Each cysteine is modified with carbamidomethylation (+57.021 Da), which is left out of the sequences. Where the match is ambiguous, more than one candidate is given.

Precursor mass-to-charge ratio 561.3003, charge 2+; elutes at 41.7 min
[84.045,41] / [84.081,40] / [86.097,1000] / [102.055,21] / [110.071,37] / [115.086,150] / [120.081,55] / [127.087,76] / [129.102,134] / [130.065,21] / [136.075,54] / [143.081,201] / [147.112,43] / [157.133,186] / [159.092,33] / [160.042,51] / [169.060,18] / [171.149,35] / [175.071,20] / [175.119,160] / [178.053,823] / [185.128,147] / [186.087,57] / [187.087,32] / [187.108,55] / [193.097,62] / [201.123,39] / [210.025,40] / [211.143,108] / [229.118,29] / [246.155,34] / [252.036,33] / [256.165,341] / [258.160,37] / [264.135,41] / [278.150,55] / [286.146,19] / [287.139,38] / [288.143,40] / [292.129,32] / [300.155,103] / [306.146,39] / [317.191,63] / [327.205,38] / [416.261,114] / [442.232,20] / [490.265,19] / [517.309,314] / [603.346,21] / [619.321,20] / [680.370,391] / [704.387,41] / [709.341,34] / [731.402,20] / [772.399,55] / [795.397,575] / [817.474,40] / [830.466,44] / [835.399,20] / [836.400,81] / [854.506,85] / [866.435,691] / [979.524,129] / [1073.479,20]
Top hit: AALADYTVAAR [99%]
PTMs: none | Molecular formula: C49H80N14O16 | Monoisotopic mass: 1120.5877 Da | Precursor error: -1.4 ppm | Intensity explained: 64% | Bonds covered: 9 of 10 | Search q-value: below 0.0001 | Source protein: Ppx/GppA family phosphatase (RAM_42090, A0A9R0P638) | Location: 63-73 | Residues the ladder does not order: none
Marked peaks: imm. L/I = 86.097, a2 = 115.086, imm. Y = 136.075, b2 = 143.081, int. AL-CO = 157.133, y1 = 175.119, int. AL = 185.128, int. TV = 201.123, y2 = 246.155, b3 = 256.165, int. LAD = 300.155, y3 = 317.191, b4 = 327.205, y4 = 416.261, b5 = 442.232, y9++ = 490.265, y5 = 517.309, y6 = 680.370, y7 = 795.397, y8 = 866.435, y9 = 979.524

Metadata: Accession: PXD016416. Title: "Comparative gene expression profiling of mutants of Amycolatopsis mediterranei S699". The sample material stems from Amycolatopsis mediterranei S699. The peptides come from proteins digested with trypsin. Run on Q Exactive.